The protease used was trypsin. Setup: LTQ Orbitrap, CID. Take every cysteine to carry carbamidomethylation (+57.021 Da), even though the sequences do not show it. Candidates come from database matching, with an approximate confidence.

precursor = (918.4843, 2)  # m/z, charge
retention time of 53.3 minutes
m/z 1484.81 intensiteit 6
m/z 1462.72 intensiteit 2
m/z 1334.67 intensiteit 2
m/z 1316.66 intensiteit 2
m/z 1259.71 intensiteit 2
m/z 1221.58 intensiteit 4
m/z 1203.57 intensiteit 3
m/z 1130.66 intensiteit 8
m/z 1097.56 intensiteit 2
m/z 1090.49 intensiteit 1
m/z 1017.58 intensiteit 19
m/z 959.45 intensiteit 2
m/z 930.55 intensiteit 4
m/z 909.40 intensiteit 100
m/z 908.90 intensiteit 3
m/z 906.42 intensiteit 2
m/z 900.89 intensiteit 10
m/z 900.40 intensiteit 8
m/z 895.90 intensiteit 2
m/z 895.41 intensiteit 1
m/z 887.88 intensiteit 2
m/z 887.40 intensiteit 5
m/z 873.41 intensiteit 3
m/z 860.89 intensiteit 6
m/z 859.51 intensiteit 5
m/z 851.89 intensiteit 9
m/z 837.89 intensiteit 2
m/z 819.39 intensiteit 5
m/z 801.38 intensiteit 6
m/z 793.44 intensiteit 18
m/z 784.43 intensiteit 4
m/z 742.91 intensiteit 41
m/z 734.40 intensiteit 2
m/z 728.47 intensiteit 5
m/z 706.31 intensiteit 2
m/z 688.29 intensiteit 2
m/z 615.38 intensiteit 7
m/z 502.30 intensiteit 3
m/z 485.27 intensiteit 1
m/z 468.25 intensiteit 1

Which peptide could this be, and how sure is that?
SYTPQEISAMILQNLK
Estimated confidence: 99%

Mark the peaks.
y(13)++ = 742.91; y(9) = 1017.58; y(14)++ = 793.44; y(10) = 1130.66; y(5) = 615.38; y(13) = 1484.81; b(7)-H2O = 801.38; b(7) = 819.39; y(6) = 728.47; y(7) = 859.51; b(11) = 1221.58; y(8) = 930.55; y(14)-H2O++ = 784.43; b(11)-H2O = 1203.57; y(4) = 502.30; b(13) = 1462.72; b(6)-H2O = 688.29; y(11) = 1259.71; b(12) = 1334.67; b(6) = 706.31; b(12)-H2O = 1316.66; y(13)-NH3++ = 734.40; b(9)-H2O = 959.45; b(8) = 906.42; y(4)-NH3 = 485.27; internal PQEI = 468.25; b(10)-H2O = 1090.49

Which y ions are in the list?
y4, y5, y6, y7, y8, y9, y10, y11, y13 and y14.

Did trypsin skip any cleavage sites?
No missed cleavages.

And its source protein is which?
Chaperone protein DnaK (dnaK, P45554), residues 83 to 98.